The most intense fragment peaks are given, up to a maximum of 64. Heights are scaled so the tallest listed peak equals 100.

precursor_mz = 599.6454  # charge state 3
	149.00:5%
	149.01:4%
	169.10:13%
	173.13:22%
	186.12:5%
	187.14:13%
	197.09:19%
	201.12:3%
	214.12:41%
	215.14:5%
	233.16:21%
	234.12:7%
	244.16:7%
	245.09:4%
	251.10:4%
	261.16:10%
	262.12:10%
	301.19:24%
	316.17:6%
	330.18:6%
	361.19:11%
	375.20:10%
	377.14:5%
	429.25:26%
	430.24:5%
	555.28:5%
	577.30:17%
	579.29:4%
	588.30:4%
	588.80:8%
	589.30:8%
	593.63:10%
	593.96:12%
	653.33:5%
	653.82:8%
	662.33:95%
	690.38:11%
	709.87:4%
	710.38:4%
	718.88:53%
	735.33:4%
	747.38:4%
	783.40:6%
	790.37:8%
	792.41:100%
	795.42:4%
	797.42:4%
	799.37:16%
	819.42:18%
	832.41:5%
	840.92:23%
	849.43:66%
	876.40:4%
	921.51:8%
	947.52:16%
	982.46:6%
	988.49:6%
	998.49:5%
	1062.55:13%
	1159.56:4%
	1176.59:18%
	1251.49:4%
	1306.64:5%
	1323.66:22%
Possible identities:
#1 VNFIFNDKEIFEGPK	almost certain
Mods: none
Monoisotopic mass: 1795.9145 Da
Matched intensity: 76%
Cleavages seen: 12 of 14
Observed mass: 1795.914 Da
Annotated peaks:
	149.00:5% <?>
	149.01:4% <?>
	169.10:13% <?>
	173.13:22% <?>
	186.12:5% <a(2)>
	187.14:13% <?>
	197.09:19% <b(2)-NH3>
	201.12:3% <?>
	214.12:41% <b(2)>
	215.14:5% <?>
	233.16:21% <internal-FI-CO>
	234.12:7% <internal-NF-CO>
	244.16:7% <y(2)>
	245.09:4% <?>
	251.10:4% <?>
	261.16:10% <internal-FI>
	262.12:10% <internal-NF>
	301.19:24% <y(3)>
	316.17:6% <?>
	330.18:6% <?>
	361.19:11% <b(3)>
	375.20:10% <internal-NFI>
	377.14:5% <internal-FND>
	429.25:26% <?>
	430.24:5% <?>
	555.28:5% <?>
	577.30:17% <y(5)>
	579.29:4% <?>
	588.30:4% <?>
	588.80:8% <y(10) 2+>
	589.30:8% <y(10) 2+ 13C>
	593.63:10% <?>
	593.96:12% <prec-NH3 3+>
	653.33:5% <y(11)-H2O 2+>
	653.82:8% <y(11)-NH3 2+>
	662.33:95% <y(11) 2+>
	690.38:11% <y(6)>
	709.87:4% <y(12)-H2O 2+>
	710.38:4% <?>
	718.88:53% <y(12) 2+>
	735.33:4% <?>
	747.38:4% <?>
	783.40:6% <y(13)-H2O 2+>
	790.37:8% <?>
	792.41:100% <y(13) 2+>
	795.42:4% <?>
	797.42:4% <?>
	799.37:16% <?>
	819.42:18% <y(7)>
	832.41:5% <b(7)-H2O>
	840.92:23% <y(14)-NH3 2+>
	849.43:66% <y(14) 2+>
	876.40:4% <?>
	921.51:8% <?>
	947.52:16% <y(8)>
	982.46:6% <?>
	988.49:6% <?>
	998.49:5% <?>
	1062.55:13% <y(9)>
	1159.56:4% <y(10)-NH3>
	1176.59:18% <y(10)>
	1251.49:4% <?>
	1306.64:5% <y(11)-NH3>
	1323.66:22% <y(11)>

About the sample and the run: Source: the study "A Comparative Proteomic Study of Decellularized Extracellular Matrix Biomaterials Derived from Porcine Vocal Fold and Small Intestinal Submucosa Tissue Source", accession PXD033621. The sample analysed here came from Sus scrofa. Recorded for this sample: material: vocal fold; treatment: native (not decellularized). Protease used: trypsin. Instrument | Orbitrap Fusion.